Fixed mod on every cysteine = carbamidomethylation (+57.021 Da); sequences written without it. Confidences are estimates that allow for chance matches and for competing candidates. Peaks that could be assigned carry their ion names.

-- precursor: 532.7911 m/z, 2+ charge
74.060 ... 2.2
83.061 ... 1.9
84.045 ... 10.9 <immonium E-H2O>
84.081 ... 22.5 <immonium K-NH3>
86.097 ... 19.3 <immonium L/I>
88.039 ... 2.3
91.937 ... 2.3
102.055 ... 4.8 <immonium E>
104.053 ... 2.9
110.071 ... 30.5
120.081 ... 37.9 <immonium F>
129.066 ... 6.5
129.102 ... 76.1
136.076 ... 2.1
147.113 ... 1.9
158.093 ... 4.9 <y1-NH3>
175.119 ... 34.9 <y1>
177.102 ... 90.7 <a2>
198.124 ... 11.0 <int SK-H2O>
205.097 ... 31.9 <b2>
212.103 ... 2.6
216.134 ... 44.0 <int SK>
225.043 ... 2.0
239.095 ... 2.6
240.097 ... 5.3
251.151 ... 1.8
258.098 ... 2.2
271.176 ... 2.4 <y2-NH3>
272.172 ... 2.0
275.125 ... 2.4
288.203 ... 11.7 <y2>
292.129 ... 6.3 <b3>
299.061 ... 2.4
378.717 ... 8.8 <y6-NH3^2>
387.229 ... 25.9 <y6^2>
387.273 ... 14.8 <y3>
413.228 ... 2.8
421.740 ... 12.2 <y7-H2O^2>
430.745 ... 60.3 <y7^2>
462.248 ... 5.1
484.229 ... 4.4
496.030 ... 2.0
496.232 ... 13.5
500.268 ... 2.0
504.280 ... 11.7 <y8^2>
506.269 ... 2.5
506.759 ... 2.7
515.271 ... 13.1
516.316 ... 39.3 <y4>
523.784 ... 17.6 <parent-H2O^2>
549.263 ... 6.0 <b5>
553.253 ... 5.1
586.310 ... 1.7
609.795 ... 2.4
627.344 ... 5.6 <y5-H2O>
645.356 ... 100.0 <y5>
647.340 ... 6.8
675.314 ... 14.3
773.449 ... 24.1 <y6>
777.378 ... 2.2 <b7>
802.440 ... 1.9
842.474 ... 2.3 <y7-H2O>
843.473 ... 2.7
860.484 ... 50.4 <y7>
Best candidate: GFSKEEVIR
How sure: almost certain, 99%
Modifications: none | Elemental formula: C47H77N13O15 | Precursor mass error: +1.3 ppm | Organism: Homo sapiens | Order taken from the database: none

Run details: Species sampled: Homo sapiens. Cleavage enzyme: trypsin. Fragmentation: HCD.